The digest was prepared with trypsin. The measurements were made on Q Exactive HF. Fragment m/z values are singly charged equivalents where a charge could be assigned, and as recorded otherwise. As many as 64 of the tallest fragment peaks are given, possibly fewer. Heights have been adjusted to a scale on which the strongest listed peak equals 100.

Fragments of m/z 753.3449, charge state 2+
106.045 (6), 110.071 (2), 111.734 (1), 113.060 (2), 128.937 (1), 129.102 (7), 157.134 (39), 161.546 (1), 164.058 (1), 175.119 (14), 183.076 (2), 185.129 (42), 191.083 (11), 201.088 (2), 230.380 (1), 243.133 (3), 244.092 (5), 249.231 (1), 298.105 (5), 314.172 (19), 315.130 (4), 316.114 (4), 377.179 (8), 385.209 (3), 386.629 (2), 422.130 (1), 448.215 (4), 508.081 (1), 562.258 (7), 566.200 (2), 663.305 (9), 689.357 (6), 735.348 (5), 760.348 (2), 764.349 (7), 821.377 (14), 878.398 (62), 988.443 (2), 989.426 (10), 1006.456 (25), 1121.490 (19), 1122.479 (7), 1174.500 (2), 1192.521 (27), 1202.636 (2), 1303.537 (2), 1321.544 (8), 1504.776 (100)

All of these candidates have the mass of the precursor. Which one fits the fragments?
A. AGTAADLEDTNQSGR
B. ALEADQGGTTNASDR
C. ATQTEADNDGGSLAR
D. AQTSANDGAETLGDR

(B)
Tally of matched b and y ions: 1 for A, 14 for B, 1 for C and 1 for D.

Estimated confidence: 99%
Assigned peaks:
  157.134 a_2
  175.119 y_1
  183.076 internal EA-H2O
  185.129 b_2
  201.088 internal EA
  243.133 internal LE
  244.092 internal DQ
  298.105 internal EAD-H2O
  314.172 b_3
  315.130 internal ADQ
  316.114 internal EAD
  377.179 y_3
  385.209 b_4
  448.215 y_4
  562.258 y_5
  663.305 y_6
  764.349 y_7
  821.377 y_8
  878.398 y_9
  988.443 y_10-H2O
  989.426 y_10-NH3
  1006.456 y_10
  1121.490 y_11
  1174.500 y_12-H2O
  1192.521 y_12